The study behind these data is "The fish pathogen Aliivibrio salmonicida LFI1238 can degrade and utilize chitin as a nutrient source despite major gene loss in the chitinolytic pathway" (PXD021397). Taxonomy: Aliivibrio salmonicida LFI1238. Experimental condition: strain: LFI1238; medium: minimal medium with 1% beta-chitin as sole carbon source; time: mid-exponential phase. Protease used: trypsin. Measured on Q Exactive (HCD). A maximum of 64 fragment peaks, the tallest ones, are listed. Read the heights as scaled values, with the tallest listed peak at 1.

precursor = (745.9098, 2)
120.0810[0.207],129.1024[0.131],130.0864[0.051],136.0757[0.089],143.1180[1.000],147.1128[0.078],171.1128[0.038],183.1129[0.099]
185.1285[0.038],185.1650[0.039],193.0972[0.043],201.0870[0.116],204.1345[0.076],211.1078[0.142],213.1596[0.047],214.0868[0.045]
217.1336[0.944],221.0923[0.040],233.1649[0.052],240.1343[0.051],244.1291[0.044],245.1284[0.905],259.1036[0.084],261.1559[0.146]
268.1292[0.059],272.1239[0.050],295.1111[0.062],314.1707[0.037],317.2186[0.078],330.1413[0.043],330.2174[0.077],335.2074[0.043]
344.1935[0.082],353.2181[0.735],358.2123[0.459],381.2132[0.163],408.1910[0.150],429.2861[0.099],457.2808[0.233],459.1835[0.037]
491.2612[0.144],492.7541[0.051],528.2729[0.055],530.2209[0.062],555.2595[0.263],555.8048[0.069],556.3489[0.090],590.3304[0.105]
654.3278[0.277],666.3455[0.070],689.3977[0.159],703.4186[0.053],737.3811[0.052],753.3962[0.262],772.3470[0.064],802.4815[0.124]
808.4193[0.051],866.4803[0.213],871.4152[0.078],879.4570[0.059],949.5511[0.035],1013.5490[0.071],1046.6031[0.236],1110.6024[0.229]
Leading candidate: [-17.0265]-QVGIPFIVVFM[+15.9949]NK - very strong
Modified residues: cyclisation to pyroglutamate on the N-terminus and oxidation on M11; Molecular formula: C72H111N15O17S; Theoretical neutral mass: 1489.8003 Da; Mass error: +3.2 ppm; Cleavages seen: 11 of 12; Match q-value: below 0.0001; Precursor neutral mass: 1489.805 Da
Annotated peaks:
- F immonium, 120.0810
- y1-H2O, 129.1024
- y1-NH3, 130.0864
- y1, 147.1128
- a2, 183.1129
- b2-H2O, 193.0972
- b2, 211.1078
- a3, 240.1343
- y2-NH3, 244.1291
- y2, 261.1559
- b3, 268.1292
- y3-CH4SO, 344.1935
- a4, 353.2181
- IPF internal, 358.2123
- b4, 381.2132
- y3, 408.1910
- PFIV internal, 457.2808
- y4-CH4SO, 491.2612
- y4, 555.2595
- y9 2+, 555.8048
- PFIVV internal, 556.3489
- y5-CH4SO, 590.3304
- y5, 654.3278
- y6-CH4SO, 689.3977
- PFIVVF internal, 703.4186
- y6, 753.3962
- y7-CH4SO, 802.4815
- y7, 866.4803
- y8-CH4SO, 949.5511
- y8, 1013.5490
- y9-CH4SO, 1046.6031
- y9, 1110.6024